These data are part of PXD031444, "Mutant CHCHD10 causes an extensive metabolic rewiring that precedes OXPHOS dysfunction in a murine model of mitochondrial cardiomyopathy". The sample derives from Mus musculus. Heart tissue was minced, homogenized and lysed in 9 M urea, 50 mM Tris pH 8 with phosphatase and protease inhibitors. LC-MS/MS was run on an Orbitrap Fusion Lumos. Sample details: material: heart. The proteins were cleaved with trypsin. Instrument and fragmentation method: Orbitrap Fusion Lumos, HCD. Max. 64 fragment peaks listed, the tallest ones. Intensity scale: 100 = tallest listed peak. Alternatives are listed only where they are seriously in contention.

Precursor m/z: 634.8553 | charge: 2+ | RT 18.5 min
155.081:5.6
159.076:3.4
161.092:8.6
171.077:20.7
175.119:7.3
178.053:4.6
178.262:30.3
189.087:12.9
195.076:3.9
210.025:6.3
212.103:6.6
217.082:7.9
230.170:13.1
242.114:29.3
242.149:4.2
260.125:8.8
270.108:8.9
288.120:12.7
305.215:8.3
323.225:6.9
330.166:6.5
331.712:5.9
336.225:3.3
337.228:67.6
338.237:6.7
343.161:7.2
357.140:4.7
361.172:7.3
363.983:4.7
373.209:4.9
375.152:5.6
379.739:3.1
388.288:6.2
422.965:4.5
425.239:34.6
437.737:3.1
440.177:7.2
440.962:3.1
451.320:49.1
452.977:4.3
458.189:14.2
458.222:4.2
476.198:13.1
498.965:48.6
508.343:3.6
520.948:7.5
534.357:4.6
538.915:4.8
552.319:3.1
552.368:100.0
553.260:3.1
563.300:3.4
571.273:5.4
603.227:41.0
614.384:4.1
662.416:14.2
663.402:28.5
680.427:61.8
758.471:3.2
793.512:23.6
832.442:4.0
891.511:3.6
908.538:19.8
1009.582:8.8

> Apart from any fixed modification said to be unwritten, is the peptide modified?
Yes, it bears a TMTpro tag on K9.

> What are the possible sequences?
  TSATDLQTK(tmtpro) (99%)

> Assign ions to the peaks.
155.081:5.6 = none
159.076:3.4 = int SA
161.092:8.6 = a2
171.077:20.7 = b2-H2O
175.119:7.3 = none
178.053:4.6 = none
178.262:30.3 = none
189.087:12.9 = b2
195.076:3.9 = none
210.025:6.3 = none
212.103:6.6 = none
217.082:7.9 = int TD
230.170:13.1 = none
242.114:29.3 = b3-H2O
242.149:4.2 = int LQ
260.125:8.8 = b3
270.108:8.9 = int ATD-H2O
288.120:12.7 = int ATD
305.215:8.3 = whole tag
323.225:6.9 = none
330.166:6.5 = int TDL
331.712:5.9 = none
336.225:3.3 = none
337.228:67.6 = none
338.237:6.7 = none
343.161:7.2 = b4-H2O
357.140:4.7 = none
361.172:7.3 = b4
363.983:4.7 = none
373.209:4.9 = none
375.152:5.6 = int SATD
379.739:3.1 = none
388.288:6.2 = none
422.965:4.5 = none
425.239:34.6 = none
437.737:3.1 = none
440.177:7.2 = none
440.962:3.1 = none
451.320:49.1 = y1
452.977:4.3 = none
458.189:14.2 = b5-H2O
458.222:4.2 = int TDLQ
476.198:13.1 = b5
498.965:48.6 = none
508.343:3.6 = none
520.948:7.5 = none
534.357:4.6 = y2-H2O
538.915:4.8 = none
552.319:3.1 = none
552.368:100.0 = y2
553.260:3.1 = none
563.300:3.4 = none
571.273:5.4 = b6-H2O
603.227:41.0 = none
614.384:4.1 = none
662.416:14.2 = y3-H2O
663.402:28.5 = y3-NH3
680.427:61.8 = y3
758.471:3.2 = none
793.512:23.6 = y4
832.442:4.0 = none
891.511:3.6 = y5-NH3
908.538:19.8 = y5
1009.582:8.8 = y6

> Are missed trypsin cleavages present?
No missed sites.

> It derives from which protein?
3'(2'),5'-bisphosphate nucleotidase 1 (Bpnt1, Q9Z0S1), residues 41 to 49.

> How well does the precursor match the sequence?
The deviation from the calculated m/z of 634.8545 is +1.3 ppm.